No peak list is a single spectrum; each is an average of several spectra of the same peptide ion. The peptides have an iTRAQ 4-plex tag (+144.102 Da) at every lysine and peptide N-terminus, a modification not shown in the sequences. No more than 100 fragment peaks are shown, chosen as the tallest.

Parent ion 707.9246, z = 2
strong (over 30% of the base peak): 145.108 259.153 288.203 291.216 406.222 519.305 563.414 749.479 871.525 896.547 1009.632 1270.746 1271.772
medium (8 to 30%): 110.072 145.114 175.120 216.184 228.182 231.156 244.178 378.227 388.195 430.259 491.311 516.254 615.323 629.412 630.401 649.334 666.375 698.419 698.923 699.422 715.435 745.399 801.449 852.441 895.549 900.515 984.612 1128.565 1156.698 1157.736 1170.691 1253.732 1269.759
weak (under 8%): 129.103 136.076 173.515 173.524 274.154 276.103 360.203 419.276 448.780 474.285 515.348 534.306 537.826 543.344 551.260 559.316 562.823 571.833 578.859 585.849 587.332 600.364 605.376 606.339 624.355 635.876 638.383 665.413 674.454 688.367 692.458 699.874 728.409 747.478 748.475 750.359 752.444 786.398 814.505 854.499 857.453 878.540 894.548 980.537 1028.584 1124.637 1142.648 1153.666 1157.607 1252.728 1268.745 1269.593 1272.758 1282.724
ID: NFIFGEKK (almost certain, 99%)
Calculated mass: 1413.8346 Da
Explained intensity: 43%
Cleavages seen: 7 of 7
Annotation: y5 = 896.547, b2 = 406.222, y4 = 749.479, b1 = 259.153, y2 = 563.414, b3 = 519.305, y1 = 291.216, intact tag = 145.108, y6 = 1009.632, y7 = 1156.698, a3 = 491.311, a2 = 378.227, b4 = 666.375, prec-H2O^2 = 698.923, a1 = 231.156, b6 = 852.441, y3 = 692.458, a4 = 638.383, internal-FGEK = 606.339, b7^2 = 562.823, y5^2 = 448.780, y5-H2O = 878.540, b7 = 1124.637, y3-H2O = 674.454, y7^2 = 578.859

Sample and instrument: The sample originates from Plasmodium falciparum. The fragments were produced by HCD.